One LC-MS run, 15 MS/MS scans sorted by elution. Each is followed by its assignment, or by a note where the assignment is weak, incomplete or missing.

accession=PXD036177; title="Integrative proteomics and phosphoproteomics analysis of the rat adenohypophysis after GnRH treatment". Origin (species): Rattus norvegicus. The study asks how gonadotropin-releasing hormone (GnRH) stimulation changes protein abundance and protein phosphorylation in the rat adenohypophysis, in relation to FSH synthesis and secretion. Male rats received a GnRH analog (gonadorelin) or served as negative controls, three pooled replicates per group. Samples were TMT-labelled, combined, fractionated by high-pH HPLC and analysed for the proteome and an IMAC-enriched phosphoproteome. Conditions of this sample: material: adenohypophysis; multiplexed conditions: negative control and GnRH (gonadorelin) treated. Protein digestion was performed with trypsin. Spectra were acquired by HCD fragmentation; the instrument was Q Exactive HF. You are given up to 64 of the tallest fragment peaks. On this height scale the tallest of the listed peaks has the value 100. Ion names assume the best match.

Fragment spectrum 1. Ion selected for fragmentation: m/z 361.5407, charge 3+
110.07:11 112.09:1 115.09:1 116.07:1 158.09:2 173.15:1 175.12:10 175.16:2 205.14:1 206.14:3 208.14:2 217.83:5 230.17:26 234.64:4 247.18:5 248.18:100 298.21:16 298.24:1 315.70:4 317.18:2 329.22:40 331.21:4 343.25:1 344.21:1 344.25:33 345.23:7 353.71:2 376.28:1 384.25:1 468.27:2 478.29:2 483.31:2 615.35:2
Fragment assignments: y1 at 175.12, y4 at 468.27, y4 2+ at 234.64, b1 at 331.21, b2 at 478.29, b3 at 615.35, y1-NH3 at 158.09, H immonium at 110.07, R-NH3 immonium at 112.09, whole tag at 230.17
Shortlist:
  (+229.16)-TFHHGVR - 0.40
  (+229.16)-THFGVHR - 0.20

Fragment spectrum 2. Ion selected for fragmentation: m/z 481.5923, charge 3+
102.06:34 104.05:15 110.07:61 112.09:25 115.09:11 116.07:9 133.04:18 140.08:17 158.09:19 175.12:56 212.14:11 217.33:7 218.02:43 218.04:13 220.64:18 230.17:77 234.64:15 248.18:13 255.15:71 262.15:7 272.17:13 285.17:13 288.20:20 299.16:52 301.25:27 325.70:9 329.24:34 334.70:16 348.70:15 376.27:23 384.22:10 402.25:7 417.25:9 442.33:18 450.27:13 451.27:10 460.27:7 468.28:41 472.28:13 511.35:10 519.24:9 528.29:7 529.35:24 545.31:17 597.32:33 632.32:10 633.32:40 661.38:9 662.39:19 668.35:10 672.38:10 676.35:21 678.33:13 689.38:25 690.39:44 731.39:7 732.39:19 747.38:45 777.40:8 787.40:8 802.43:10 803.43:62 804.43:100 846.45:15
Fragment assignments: y1 at 175.12, y2 at 288.20, y3 at 417.25, y4 at 545.31, y5 at 676.35, y6 at 747.38, y7 at 846.45, b2 at 468.28, b2 2+ at 234.64, b3 at 597.32, b3 2+ at 299.16, b4 2+ at 348.70, b5 2+ at 384.22, y1-NH3 at 158.09, y4-NH3 at 528.29, b2-H2O at 450.27, E immonium at 102.06, M immonium at 104.05, H immonium at 110.07, R-NH3 immonium at 112.09, whole tag at 230.17
Shortlist:
  (+229.16)-THEVAMQELR - 0.99
Explained intensity: 41%

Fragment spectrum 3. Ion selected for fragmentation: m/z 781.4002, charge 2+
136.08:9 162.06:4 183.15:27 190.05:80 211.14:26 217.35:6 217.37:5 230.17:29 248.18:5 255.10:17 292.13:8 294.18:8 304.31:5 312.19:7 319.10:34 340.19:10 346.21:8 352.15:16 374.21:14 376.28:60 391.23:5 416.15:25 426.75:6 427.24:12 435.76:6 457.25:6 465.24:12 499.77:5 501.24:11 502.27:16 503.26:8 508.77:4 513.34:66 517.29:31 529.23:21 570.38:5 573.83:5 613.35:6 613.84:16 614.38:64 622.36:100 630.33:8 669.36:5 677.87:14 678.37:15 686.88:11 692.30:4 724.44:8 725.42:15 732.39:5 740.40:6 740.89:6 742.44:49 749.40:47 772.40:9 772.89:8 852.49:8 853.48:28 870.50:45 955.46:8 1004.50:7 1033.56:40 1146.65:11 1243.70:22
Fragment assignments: y1 at 376.28, y2 at 513.34, y3 at 614.38, y4 at 742.44, y5 at 870.50, y5 2+ at 435.76, y6 at 1033.56, y6 2+ at 517.29, y7 at 1146.65, y7 2+ at 573.83, y8 at 1243.70, y8 2+ at 622.36, y9 2+ at 686.88, b1 at 190.05, b2 at 319.10, b3 at 416.15, b4 at 529.23, b5 at 692.30, y4-H2O at 724.44, y4-NH3 at 725.42, y5-H2O at 852.49, y5-NH3 at 853.48, y5-H2O 2+ at 426.75, y5-NH3 2+ at 427.24, y6-NH3 2+ at 508.77, y8-H2O 2+ at 613.35, y8-NH3 2+ at 613.84, y9-H2O 2+ at 677.87, b2-CH4SO at 255.10, b3-CH4SO at 352.15, b4-CH4SO at 465.24, a1 at 162.06, a4 at 501.24, precursor-CH4SO 2+ at 749.40, precursor-NH3 2+ at 772.89, int PL-CO at 183.15, int PL at 211.14, int YQ at 292.13, int EPL at 340.19, int PLY at 374.21, int PLYQ at 502.27, int PLYQQ at 630.33, Y immonium at 136.08, whole tag at 230.17, y9-H2O 2+ 13C at 678.37
Shortlist:
  (+42.01)-M(+15.99)EPLYQQTHK(+229.16) - 0.99
Explained intensity: 90%

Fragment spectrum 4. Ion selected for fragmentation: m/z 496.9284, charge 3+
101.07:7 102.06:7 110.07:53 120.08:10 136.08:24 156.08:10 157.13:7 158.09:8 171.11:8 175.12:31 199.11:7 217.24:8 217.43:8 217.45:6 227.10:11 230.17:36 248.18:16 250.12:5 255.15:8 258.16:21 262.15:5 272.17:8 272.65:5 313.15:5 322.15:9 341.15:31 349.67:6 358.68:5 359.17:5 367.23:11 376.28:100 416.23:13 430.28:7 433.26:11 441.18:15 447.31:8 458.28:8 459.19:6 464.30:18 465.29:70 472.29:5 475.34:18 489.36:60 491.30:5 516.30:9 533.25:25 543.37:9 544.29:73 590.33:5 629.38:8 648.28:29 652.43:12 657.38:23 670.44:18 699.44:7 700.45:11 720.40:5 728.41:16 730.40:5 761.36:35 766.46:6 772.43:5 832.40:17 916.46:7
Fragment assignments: y1 at 175.12, y2 at 272.17, y4 at 533.25, y5 at 648.28, y6 at 761.36, y7 at 832.40, b2 at 416.23, b3 at 544.29, b4 at 657.38, b5 at 728.41, y1-NH3 at 158.09, y2-NH3 at 255.15, a3 at 516.30, a4 at 629.38, Q immonium at 101.07, E immonium at 102.06, whole tag at 230.17
Shortlist:
  (+229.16)-GEQIALDC(+57.02)TPR - 0.99
Explained intensity: 34%

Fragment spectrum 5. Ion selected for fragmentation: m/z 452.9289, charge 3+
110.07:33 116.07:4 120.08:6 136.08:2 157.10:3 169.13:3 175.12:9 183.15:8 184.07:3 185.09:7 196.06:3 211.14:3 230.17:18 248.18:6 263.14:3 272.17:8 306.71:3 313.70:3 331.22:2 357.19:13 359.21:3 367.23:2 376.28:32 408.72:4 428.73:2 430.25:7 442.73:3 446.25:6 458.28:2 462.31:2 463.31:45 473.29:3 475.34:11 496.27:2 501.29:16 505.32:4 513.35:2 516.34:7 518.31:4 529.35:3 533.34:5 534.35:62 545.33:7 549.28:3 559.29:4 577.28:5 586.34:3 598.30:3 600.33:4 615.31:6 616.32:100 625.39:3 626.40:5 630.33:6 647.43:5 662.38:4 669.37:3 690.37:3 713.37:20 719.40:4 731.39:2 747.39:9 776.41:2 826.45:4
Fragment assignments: y1 at 175.12, y5 at 529.35, y6 at 626.40, y6 2+ at 313.70, b2 at 430.25, b3 at 559.29, b4 at 630.33, b5 at 731.39, b5-H2O at 713.37, whole tag at 230.17
Shortlist:
  (+229.16)-AEEATPVAALR - 0.90
Explained intensity: 14%

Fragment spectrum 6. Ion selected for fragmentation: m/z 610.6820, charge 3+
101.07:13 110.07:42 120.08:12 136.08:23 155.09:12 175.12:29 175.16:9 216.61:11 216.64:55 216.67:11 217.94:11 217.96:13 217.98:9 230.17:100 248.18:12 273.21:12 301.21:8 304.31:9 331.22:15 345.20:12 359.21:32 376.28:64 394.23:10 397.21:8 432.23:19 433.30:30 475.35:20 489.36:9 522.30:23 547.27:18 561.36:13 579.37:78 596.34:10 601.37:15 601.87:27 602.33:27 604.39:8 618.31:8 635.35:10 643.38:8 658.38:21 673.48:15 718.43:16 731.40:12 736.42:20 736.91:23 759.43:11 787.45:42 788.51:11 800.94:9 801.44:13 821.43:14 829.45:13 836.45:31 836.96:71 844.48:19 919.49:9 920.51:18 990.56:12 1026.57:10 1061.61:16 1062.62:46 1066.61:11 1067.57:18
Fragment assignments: y1 at 376.28, y2 at 433.30, y3 at 561.36, y5 at 787.45, y5 2+ at 394.23, y9 2+ at 643.38, y10 2+ at 736.42, b1 at 359.21, b3 at 658.38, b4 at 759.43, b6 2+ at 522.30, b8 2+ at 635.35, b6-NH3 at 1026.57, a1 at 331.22, Q immonium at 101.07, whole tag at 230.17
Shortlist:
  (+229.16)-EWLTQRPEQGK(+229.16) - 0.99
Explained intensity: 32%

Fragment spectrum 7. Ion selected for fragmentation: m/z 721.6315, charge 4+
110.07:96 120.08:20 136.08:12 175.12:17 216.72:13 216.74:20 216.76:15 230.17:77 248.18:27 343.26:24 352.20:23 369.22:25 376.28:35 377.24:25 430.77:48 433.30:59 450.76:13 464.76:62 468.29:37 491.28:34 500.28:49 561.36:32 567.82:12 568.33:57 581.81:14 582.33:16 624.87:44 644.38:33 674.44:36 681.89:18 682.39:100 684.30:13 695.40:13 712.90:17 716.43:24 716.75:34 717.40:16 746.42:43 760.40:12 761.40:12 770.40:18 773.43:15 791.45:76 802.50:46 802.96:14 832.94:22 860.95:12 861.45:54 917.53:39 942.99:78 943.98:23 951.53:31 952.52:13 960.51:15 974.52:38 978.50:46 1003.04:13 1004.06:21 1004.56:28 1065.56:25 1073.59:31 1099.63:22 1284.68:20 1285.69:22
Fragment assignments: y1 at 376.28, y2 at 433.30, y6 2+ at 582.33, y11 2+ at 832.94, y12 2+ at 861.45, y13 2+ at 942.99, y14 2+ at 978.50, b4 at 644.38, b5 at 791.45, b6 2+ at 464.76, b7 2+ at 500.28, b8 2+ at 581.81, b5-H2O at 773.43, H immonium at 110.07, F immonium at 120.08, Y immonium at 136.08, whole tag at 230.17
Shortlist:
  (+229.16)-ESVVFHAYGGSLEDEK(+229.16)EDGK(+229.16) - 0.90
Explained intensity: 38%
Another precursor seems to contribute: (+229.16)-FNPVTGEVPPR [z=2] - y1 at 175.12, y3 at 369.22, y4 at 468.29, b2 at 491.28, y9 at 951.53, b7 at 974.52, b8 at 1073.59

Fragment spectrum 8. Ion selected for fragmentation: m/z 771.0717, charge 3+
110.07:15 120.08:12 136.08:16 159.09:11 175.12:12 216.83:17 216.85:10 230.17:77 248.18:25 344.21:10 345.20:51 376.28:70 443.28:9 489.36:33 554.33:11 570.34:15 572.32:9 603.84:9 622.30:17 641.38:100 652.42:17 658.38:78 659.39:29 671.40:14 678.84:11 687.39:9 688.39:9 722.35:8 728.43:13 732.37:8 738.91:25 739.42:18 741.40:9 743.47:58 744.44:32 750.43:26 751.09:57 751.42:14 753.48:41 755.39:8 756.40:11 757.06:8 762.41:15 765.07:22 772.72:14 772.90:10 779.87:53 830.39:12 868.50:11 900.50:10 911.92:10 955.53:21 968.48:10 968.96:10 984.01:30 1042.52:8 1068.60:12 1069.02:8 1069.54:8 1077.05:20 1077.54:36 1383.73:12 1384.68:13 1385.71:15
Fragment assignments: y1 at 376.28, y2 at 489.36, y3 at 652.42, y4 at 753.48, y5 at 868.50, y6 at 955.53, y7 at 1068.60, y14 2+ at 984.01, b1 at 345.20, b8 2+ at 622.30, b9 2+ at 678.84, b10 2+ at 722.35, b11 2+ at 779.87, b12 2+ at 830.39, b13 2+ at 911.92, b14 2+ at 968.48, precursor-H2O 3+ at 765.07, Y immonium at 136.08, W immonium at 159.09, whole tag at 230.17
Shortlist:
  (+229.16)-DNRPQGWC(+57.02)LSDTYLK(+229.16) - 0.99
Explained intensity: 38%

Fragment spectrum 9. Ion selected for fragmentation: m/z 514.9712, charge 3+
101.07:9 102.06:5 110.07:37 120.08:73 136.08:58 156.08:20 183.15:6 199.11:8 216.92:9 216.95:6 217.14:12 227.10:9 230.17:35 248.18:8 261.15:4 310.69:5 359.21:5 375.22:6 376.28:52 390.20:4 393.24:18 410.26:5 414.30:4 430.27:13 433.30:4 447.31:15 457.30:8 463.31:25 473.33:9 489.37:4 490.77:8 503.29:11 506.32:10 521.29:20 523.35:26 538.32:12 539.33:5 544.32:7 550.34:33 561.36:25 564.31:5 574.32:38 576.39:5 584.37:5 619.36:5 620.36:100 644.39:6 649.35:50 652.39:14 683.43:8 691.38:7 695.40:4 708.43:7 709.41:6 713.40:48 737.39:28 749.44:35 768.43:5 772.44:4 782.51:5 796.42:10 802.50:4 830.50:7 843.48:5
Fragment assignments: y1 at 376.28, y2 at 463.31, y3 at 550.34, y4 at 713.40, b1 at 393.24, b2 at 506.32, b3 at 620.36, b5 at 830.50, y4-H2O at 695.40, a5 at 802.50, Y immonium at 136.08, whole tag at 230.17
Shortlist:
  (+229.16)-YLNPLYSSK(+229.16) - 0.99
Explained intensity: 38%
Another precursor seems to contribute: (+229.16)-C(+57.02)IAYPFNAK(+229.16) [z=3] - y2 at 447.31, b2 at 503.29, y3 at 561.36, b3 at 574.32, y4 at 708.43, b4 at 737.39

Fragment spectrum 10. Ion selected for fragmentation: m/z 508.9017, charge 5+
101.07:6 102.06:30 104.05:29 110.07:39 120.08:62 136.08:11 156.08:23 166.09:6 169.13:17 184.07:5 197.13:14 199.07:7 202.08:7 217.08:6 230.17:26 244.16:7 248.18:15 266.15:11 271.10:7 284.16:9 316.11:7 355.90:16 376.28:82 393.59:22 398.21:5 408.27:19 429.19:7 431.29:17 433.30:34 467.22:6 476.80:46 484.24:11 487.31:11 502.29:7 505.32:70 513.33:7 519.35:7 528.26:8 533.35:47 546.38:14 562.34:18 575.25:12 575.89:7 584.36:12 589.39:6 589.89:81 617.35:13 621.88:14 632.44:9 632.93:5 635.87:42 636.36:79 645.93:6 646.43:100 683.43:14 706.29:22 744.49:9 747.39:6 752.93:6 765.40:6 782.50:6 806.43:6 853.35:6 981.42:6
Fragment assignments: y1 at 376.28, y2 at 505.32, y3 at 636.36, y4 at 765.40, b3 2+ at 408.27, b4 2+ at 476.80, b5 2+ at 533.35, b5 3+ at 355.90, b6 2+ at 589.89, b6 3+ at 393.59, b7 2+ at 646.43, b7 3+ at 431.29, b9 2+ at 744.49, y2-H2O at 487.31, y2-H2O 2+ at 244.16, y4-H2O at 747.39, precursor 4+ at 635.87, int PV-CO at 169.13, int SN-H2O at 184.07, int PV at 197.13, int SE-H2O at 199.07, int SN at 202.08, int SE at 217.08, int PVS-H2O at 266.15, int PVS at 284.16, int PVSN at 398.21, E immonium at 102.06, M immonium at 104.05, H immonium at 110.07, whole tag at 230.17
Shortlist:
  (+229.16)-LK(+229.16)DHLLIPVSNSEMEK(+229.16) - 0.99
Explained intensity: 68%

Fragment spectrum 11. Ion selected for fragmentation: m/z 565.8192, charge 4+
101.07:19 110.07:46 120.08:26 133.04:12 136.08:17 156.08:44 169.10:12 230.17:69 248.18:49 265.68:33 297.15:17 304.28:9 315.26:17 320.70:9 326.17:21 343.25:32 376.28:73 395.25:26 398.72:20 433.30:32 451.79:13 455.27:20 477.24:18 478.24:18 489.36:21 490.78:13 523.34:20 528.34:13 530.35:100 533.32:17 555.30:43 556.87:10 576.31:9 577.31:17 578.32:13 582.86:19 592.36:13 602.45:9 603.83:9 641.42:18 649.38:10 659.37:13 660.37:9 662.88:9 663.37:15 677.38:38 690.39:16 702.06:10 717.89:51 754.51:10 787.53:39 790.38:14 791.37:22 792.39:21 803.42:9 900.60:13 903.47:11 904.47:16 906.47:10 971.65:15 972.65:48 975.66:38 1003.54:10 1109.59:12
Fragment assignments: y1 at 376.28, y2 at 433.30, y3 at 530.35, y3 2+ at 265.68, b4 at 659.37, b5 2+ at 398.72, b6 2+ at 455.27, b7 2+ at 490.78, b8 at 1109.59, b8 2+ at 555.30, b9 2+ at 603.83, b10 2+ at 660.37, b11 2+ at 717.89, int PAQ at 297.15, int PLD at 326.17, Q immonium at 101.07, H immonium at 110.07, F immonium at 120.08, whole tag at 230.17
Shortlist:
  (+229.16)-NPFAHLAEPLDPAQPGK(+229.16) - 0.99
Explained intensity: 43%

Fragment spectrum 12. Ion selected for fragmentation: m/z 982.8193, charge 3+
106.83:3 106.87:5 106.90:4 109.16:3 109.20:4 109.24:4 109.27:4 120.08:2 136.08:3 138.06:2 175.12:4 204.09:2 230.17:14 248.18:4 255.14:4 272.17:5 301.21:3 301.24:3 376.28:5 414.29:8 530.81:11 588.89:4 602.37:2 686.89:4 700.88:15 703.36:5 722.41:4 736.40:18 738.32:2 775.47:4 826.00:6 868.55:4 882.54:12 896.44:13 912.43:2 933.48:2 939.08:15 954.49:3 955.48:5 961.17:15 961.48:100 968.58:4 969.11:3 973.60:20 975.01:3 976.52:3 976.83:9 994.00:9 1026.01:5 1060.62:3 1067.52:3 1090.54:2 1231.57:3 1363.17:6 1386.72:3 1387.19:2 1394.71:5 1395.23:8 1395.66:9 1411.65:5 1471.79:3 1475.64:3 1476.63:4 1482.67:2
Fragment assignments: y1 at 175.12, y2 at 272.17, y6 at 896.44, y11 at 1475.64, y11 2+ at 738.32, b4 at 703.36, b5 at 1060.62, b5 2+ at 530.81, b9 2+ at 700.88, b10 at 1471.79, b10 2+ at 736.40, b15 2+ at 1026.01, y2-NH3 at 255.14, y11-CH4SO at 1411.65, y12-CH4SO at 1482.67, b16-H2O 2+ at 1090.54, precursor-CH4SO 3+ at 961.48, F immonium at 120.08, Y immonium at 136.08, whole tag at 230.17, y11 13C at 1476.63
Shortlist:
  (+229.16)-GTWEK(+229.16)PGGEAPM(+15.99)GYDFWYQPR - 0.90
Explained intensity: 49%

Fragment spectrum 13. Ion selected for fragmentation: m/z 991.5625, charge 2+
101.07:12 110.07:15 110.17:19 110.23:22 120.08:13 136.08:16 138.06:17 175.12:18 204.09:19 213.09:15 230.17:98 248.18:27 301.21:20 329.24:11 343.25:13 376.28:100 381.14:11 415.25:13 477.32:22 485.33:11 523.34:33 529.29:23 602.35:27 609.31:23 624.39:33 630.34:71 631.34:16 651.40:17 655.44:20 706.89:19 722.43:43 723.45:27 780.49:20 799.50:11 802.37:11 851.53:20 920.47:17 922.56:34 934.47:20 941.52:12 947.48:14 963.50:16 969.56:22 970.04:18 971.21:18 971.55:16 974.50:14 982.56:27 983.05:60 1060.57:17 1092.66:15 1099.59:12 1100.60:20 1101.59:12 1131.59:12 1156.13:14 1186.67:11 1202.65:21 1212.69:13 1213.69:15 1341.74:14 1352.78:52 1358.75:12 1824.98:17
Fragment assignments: y1 at 376.28, y2 at 477.32, y3 at 624.39, y4 at 723.45, y5 at 780.49, y6 at 851.53, y7 at 922.56, y9 at 1092.66, y11 at 1352.78, b1 at 301.21, b2 at 415.25, b3 at 529.29, b4 at 630.34, b7 at 947.48, b8 at 1060.57, b9 at 1131.59, b10 at 1202.65, b12 at 1358.75, a4 at 602.35, precursor-H2O 2+ at 982.56, precursor-NH3 2+ at 983.05, F immonium at 120.08, Y immonium at 136.08, whole tag at 230.17
Shortlist:
  (+229.16)-ANNTPYGLAAGVFTK(+229.16) - 0.99
Explained intensity: 53%

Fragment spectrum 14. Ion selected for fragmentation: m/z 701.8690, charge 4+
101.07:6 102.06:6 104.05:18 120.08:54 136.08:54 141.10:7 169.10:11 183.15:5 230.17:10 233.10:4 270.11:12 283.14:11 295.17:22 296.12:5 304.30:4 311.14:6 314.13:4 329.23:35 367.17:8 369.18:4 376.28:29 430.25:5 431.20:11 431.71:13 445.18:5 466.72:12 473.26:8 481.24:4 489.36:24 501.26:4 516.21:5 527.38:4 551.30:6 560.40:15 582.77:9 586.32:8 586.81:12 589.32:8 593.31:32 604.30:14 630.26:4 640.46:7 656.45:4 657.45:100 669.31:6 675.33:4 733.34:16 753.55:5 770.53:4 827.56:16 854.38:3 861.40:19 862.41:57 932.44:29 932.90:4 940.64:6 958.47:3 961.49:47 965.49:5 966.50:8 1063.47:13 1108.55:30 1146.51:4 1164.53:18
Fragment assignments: y1 at 376.28, y2 at 489.36, y3 at 560.40, y4 at 657.45, y4 2+ at 329.23, y5 at 770.53, y6 at 827.56, y7 at 940.64, b2 at 473.26, b3 at 604.30, b4 at 733.34, b5 at 861.40, b6 at 932.44, b7 at 1063.47, b8 at 1164.53, b8-H2O at 1146.51, int PSE-H2O at 296.12, int PSE at 314.13, int PSEM at 445.18, int PSEMA at 516.21, int PSEMAN at 630.26, Q immonium at 101.07, E immonium at 102.06, M immonium at 104.05, whole tag at 230.17
Shortlist:
  (+229.16)-QDMEQAMTPSEMANALGLPALK(+229.16) - 0.99
Explained intensity: 45%

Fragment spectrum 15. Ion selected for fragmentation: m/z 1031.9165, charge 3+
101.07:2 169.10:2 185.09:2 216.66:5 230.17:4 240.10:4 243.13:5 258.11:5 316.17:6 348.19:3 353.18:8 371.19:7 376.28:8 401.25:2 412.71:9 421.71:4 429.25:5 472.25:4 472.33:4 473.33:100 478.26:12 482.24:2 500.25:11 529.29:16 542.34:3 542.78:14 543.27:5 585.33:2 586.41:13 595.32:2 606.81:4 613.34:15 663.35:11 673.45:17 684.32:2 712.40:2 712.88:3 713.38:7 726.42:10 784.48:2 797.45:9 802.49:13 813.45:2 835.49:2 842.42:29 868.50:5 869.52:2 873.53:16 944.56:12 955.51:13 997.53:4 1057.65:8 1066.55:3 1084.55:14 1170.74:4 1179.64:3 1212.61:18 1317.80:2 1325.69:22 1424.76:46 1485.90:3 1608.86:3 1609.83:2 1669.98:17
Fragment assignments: y1 at 376.28, y2 at 473.33, y3 at 586.41, y4 at 673.45, y5 at 802.49, y6 at 873.53, y7 at 944.56, y8 at 1057.65, y9 at 1170.74, y10 at 1317.80, y12 at 1485.90, y14 at 1669.98, y14 2+ at 835.49, b3 at 529.29, b5 at 713.38, b6 at 842.42, b7 at 955.51, b8 at 1084.55, b9 at 1212.61, b10 at 1325.69, b11 at 1424.76, b13 at 1608.86, y5-H2O at 784.48, int PA at 169.10, int PS at 185.09, int EQ-H2O at 240.10, int EL at 243.13, int EQ at 258.11, int PAF at 316.17, int PSPA at 353.18, int LEQ at 371.19, int PAFI at 429.25, int PSPAF at 500.25, int PSPAFI at 613.34, int PSELEQ at 684.32, Q immonium at 101.07, whole tag at 230.17
Shortlist:
  (+229.16)-NANPSELEQIVPSPAFILAAESLPK(+229.16) - 0.99
Explained intensity: 78%